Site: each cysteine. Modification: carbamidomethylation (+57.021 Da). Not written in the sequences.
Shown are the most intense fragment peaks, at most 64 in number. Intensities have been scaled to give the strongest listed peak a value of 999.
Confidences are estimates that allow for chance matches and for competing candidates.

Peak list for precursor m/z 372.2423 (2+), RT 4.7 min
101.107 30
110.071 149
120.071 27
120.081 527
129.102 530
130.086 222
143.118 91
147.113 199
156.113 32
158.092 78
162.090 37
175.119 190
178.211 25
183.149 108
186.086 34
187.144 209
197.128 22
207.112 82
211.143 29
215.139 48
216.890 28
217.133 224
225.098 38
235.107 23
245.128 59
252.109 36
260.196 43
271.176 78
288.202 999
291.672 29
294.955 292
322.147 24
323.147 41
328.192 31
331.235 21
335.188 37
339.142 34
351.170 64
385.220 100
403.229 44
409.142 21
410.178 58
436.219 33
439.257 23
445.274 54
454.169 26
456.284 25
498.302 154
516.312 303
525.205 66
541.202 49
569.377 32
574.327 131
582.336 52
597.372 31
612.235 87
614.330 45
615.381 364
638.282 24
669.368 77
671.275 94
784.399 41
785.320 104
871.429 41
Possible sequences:
- KVANALK (very high, 99%)
PTMs: none; Calculated monoisotopic mass: 742.4701 Da; Precursor mass error: -0.1 ppm; Bond coverage: 6 of 6; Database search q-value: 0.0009; Observed mass: 742.470 Da; Order taken from the database: none
Peak assignments: 101.11 = a1, 129.10 = y1-H2O, 130.09 = y1-NH3, 147.11 = y1, 211.14 = b2-NH3, 260.20 = y2, 331.24 = y3, 445.27 = y4, 516.31 = y5, 569.38 = a6, 597.37 = b6, 615.38 = y6

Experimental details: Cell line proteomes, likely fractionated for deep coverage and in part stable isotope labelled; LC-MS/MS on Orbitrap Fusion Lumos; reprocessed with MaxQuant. enzyme=trypsin. The instrument in this experiment was Orbitrap Fusion Lumos.